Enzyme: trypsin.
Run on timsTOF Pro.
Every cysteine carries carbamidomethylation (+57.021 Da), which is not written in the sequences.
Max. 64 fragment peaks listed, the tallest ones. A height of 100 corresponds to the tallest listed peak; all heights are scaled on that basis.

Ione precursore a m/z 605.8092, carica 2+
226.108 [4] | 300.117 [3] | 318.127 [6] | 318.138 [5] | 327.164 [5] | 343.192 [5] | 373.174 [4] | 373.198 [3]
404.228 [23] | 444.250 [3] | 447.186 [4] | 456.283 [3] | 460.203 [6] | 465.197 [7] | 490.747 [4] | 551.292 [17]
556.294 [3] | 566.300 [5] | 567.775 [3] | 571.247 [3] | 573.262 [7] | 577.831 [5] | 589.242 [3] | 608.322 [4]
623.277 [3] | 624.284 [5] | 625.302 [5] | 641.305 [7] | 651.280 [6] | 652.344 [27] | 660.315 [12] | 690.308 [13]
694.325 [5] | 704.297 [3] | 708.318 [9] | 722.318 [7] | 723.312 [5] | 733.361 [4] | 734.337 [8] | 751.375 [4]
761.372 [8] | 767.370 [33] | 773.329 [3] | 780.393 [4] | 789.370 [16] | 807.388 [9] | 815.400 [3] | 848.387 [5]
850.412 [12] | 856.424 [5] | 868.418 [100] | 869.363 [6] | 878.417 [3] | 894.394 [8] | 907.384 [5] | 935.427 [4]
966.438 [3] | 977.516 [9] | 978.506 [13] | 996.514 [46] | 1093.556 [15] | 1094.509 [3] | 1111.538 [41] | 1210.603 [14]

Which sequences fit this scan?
{"VDKTDTFWAK": "high"}

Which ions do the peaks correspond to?
internal TDT-H2O 300.117
internal TDT 318.127
y3 404.228
internal DKTD 460.203
internal TDTF 465.197
y4 551.292
y5 652.344
b6 660.315
y6 767.370
b7-H2O 789.370
b7 807.388
y7-H2O 850.412
y7 868.418
y8-H2O 978.506
y8 996.514
y9-NH3 1094.509
y9 1111.538
precursor 1210.603

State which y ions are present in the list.
y3, y4, y5, y6, y7, y8 and y9.

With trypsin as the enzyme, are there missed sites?
1, located after K3.

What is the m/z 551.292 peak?
You are looking at y4 at m/z 551.292, which corresponds to the last 4 residues (FWAK), charge 1+.

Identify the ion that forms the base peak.
The signal at m/z 868.418 corresponds to y7, namely the last 7 residues (TDTFWAK), charge 1+.